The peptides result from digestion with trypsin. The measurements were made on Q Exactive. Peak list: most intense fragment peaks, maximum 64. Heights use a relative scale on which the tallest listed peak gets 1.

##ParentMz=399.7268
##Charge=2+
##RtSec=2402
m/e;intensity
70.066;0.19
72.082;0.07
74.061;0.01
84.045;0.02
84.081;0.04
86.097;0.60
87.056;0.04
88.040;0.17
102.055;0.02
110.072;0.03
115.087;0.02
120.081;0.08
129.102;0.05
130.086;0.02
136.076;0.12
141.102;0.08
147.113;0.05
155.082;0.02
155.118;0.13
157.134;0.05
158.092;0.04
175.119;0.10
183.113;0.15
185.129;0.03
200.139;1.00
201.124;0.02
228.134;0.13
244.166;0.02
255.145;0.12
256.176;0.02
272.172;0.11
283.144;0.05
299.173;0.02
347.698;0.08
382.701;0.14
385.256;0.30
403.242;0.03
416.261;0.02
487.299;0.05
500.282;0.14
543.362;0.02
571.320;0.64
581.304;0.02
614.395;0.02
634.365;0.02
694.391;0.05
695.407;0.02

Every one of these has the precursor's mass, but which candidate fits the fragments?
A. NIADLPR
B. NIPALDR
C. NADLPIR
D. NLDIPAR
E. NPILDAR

A
The matched b and y ions number 7 for A, 3 for B, 2 for C, 3 for D and 1 for E.

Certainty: 0.99
Annotation:
a2	200.14
y5	571.32
imm L/I	86.10
y3	385.26
imm P	70.07
imm D	88.04
y4	500.28
b2	228.13
y2-NH3	255.15
y2	272.17
y1	175.12
internal IA-CO	157.13
y1-NH3	158.09
a1	87.06
internal IA	185.13
b3	299.17